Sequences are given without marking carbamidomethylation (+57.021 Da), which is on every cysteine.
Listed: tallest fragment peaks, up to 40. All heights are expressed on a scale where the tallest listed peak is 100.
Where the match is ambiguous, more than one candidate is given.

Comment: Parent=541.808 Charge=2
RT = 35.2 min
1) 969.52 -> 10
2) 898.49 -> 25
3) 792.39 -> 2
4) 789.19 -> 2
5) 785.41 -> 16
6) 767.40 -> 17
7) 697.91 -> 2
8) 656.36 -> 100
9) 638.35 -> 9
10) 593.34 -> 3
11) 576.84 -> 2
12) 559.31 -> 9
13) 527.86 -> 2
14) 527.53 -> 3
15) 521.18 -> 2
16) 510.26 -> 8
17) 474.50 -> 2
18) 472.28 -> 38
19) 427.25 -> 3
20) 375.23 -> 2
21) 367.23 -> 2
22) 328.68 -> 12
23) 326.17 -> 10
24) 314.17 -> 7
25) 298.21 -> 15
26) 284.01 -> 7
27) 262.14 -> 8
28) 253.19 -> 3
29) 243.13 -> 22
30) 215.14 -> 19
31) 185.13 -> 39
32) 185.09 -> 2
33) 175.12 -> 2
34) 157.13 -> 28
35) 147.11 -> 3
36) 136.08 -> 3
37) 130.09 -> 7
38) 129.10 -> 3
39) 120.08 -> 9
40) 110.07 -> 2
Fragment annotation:
y1-H2O	129.10
y1-NH3	130.09
y1	147.11
a2	157.13
internal PS	185.09
b2	185.13
internal LQ(deam)-CO	215.14
internal LQ(deam)	243.13
y2	262.14
b3	298.21
internal ALQ(deam)	314.17
internal PLD	326.17
y6++	328.68
y3	375.23
b4	427.25
y4	472.28
internal PSPLD	510.26
y5	559.31
y6-H2O	638.35
y6	656.36
y7-H2O	767.40
y7	785.41
y8	898.49
y9	969.52
Proposed peptide: LALQ(deam)PSPLDK
Reliability: 0.99
Not ruled out: none
Mods: deamidation on Q4
Formula: C49H83N11O16
Share of listed intensity explained: 89%
Bonds covered: 9 of 9
Order not fixed by the main ion series: none

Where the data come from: The sample analysed here came from Homo sapiens. The protease used was trypsin. MS/MS fragmentation: HCD.